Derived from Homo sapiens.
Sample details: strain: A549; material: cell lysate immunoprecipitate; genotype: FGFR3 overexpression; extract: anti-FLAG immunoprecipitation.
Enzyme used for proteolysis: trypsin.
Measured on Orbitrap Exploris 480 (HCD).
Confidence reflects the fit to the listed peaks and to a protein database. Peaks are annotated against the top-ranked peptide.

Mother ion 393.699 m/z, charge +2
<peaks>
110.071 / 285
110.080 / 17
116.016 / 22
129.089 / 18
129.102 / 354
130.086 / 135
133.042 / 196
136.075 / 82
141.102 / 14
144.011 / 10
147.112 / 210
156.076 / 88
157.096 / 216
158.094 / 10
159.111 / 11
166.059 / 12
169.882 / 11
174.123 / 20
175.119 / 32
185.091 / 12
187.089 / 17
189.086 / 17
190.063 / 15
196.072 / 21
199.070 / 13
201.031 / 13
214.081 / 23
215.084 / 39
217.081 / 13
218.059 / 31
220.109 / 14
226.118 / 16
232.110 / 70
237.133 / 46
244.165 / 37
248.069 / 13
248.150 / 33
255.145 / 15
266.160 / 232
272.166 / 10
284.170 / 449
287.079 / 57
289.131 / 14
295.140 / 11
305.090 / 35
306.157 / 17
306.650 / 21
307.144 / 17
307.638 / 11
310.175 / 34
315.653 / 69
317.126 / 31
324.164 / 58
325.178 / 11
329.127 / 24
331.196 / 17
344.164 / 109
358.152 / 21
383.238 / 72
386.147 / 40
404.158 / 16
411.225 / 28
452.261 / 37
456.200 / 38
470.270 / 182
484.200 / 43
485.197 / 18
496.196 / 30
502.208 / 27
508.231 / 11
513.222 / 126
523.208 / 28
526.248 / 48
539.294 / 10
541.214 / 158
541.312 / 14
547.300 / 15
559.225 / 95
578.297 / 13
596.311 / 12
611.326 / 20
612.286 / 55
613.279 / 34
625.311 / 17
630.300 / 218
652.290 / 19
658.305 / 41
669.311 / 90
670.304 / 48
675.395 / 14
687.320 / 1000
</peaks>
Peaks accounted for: immonium H = 110.07, a2 = 129.10, y1-17 = 130.09, immonium C(cam) = 133.04, y1 = 147.11, b2 = 157.10, GC(+57.02)-28 internal = 190.06, GC(+57.02) internal = 218.06, VH internal = 237.13, C(+57.02)S internal = 248.07, y2-18 = 266.16, y2 = 284.17, GC(+57.02)S-18 internal = 287.08, a3 = 289.13, GC(+57.02)S internal = 305.09, SVH-18 internal = 306.16, y5-18^2 = 306.65, y5-17^2 = 307.14, y5^2 = 315.65, b3 = 317.13, SVH internal = 324.16, y6^2 = 344.16, y3 = 383.24, b4-18 = 386.15, b4 = 404.16, y4-18 = 452.26, y4 = 470.27, y5-18 = 612.29, y5-17 = 613.28, y5 = 630.30, y6-18 = 669.31, y6 = 687.32
Assignment: VGC(+57.02)SVHK (0.99)
PTMs: carbamidomethylation on C3; Monoisotopic mass: 785.3854 Da; Intensity explained: 72%; Cleavages seen: 6 of 6; Precursor neutral mass: 785.383 Da; Termini: one end was not made by the enzyme; Order taken from the database: none